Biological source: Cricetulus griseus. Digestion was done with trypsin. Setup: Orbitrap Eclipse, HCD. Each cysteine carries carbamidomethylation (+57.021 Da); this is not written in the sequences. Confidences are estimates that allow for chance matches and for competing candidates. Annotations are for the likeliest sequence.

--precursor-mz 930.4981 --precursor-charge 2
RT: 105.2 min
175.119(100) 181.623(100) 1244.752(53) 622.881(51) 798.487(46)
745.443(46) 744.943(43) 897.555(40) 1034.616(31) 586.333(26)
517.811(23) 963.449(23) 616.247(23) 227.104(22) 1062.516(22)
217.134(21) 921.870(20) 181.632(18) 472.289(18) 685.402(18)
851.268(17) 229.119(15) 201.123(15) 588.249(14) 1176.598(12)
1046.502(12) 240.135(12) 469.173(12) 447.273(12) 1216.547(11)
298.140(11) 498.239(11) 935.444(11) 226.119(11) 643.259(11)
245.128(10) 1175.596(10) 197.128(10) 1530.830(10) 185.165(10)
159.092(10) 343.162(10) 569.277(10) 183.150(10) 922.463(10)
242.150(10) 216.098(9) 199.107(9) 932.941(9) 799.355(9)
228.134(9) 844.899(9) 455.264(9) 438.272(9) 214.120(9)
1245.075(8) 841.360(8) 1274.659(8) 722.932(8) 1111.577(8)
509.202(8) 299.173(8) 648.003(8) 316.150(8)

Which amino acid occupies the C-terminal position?
The residue is arginine (R).

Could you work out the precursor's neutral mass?
The neutral mass is 1858.982 Da, from (m/z − 1.00728) × 2.

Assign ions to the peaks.
175.12 is y_1; 472.29 is y_4; 586.33 is y_5; 685.40 is y_6; 798.49 is y_7; 897.56 is y_8; 1034.62 is y_9; 517.81 is y_9++; 1244.75 is y_11; 622.88 is y_11++; 744.94 is y_13++; 469.17 is b_4; 616.25 is b_5; 963.45 is b_8; 1062.52 is b_9; 1175.60 is b_10; 1274.66 is b_11; 455.26 is y_4-NH3; 588.25 is a_5; 935.44 is a_8; 199.11 is int. EP-CO; 201.12 is int. SL; 214.12 is int. VN; 217.13 is int. PF-CO; 227.10 is int. EP; 245.13 is int. PF; 447.27 is int. PLHV; 745.44 is y_13++ M+1; 1176.60 is b_10 M+1

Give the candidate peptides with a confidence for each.
(pyro)-QMEPFPLHVLVNPSLR [confident]

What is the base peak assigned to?
m/z 175.119 is y_1: the last residue (R), charge 1+.

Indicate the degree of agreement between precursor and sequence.
m/z (calc) = 930.4955; error = +2.8 ppm.

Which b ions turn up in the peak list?
b4, b5, b8, b9, b10 and b11.